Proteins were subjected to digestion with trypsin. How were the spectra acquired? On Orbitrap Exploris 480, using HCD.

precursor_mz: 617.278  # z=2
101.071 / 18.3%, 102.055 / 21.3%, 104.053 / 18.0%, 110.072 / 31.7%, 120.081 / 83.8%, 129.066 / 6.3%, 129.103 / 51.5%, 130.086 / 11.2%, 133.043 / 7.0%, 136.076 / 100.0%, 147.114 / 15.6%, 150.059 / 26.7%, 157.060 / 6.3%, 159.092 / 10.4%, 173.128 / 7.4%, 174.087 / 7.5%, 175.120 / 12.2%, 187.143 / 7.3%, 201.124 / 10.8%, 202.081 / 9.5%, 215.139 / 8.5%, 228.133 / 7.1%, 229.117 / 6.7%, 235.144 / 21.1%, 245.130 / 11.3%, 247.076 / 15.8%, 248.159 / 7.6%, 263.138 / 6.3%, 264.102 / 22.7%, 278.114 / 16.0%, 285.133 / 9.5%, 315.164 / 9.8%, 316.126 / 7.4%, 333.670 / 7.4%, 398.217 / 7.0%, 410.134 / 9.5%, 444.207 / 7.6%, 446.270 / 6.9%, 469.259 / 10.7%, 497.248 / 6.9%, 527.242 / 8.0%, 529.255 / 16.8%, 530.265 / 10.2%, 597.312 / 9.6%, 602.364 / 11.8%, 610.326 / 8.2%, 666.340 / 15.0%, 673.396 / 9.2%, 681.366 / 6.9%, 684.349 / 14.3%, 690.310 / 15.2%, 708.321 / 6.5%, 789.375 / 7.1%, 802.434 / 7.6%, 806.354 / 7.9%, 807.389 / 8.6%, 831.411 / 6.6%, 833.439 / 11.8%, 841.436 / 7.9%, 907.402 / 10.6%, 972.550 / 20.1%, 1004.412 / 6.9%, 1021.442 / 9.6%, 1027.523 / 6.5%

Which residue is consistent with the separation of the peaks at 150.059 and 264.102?
With a residue mass of 114.043, asparagine (N) matches the gap of 114.043.

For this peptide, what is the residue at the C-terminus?
Methionine [M].

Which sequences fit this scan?
NSLETYVYNM (99%)

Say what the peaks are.
136.076,imm. Y
150.059,y1
264.102,y2
102.055,imm. E
104.053,imm. M
247.076,y2-17
690.310,b6-18
315.164,b3
202.081,b2
410.134,y3-17
807.389,b7
527.242,b5-18
444.207,b4
174.087,a2
789.375,b7-18
708.321,b6

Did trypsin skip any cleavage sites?
None.

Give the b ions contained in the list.
b2, b3, b4, b6 and b7.

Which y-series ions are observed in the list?
y1 and y2.